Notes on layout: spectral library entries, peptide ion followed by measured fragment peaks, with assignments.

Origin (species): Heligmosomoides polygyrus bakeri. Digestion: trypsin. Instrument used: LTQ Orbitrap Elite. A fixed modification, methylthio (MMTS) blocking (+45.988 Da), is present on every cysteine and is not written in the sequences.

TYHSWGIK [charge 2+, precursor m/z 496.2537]
peak(110.070, 22) immonium H
peak(129.100, 23)
peak(130.084, 17)
peak(136.075, 12) immonium Y
peak(143.095, 6)
peak(147.112, 35) y1
peak(157.133, 6)
peak(169.121, 7)
peak(173.128, 12)
peak(185.133, 11)
peak(201.123, 5)
peak(225.098, 5) internal HS
peak(237.123, 92) a2
peak(260.197, 5) y2
peak(265.106, 13)
peak(301.131, 5) internal YH
peak(317.218, 7) y3
peak(331.140, 5) internal SWG
peak(355.193, 11) y6-H2O 2+
peak(364.197, 100) y6 2+
peak(394.719, 16)
peak(402.177, 17) b3
peak(445.729, 26) y7 2+
peak(468.200, 6) internal HSWG
peak(487.248, 12) precursor-H2O 2+
peak(489.209, 5) b4
peak(503.298, 13) y4
peak(553.289, 5)
peak(581.284, 10)
peak(590.331, 38) y5
peak(705.321, 5)
peak(709.378, 6) y6-H2O
peak(714.296, 6) b6-H2O
peak(727.389, 57) y6
peak(732.307, 11) b6
peak(788.431, 6)
peak(793.421, 6)
peak(804.394, 6)
peak(845.392, 4) b7
peak(875.421, 4)
Reliability: confident, 99%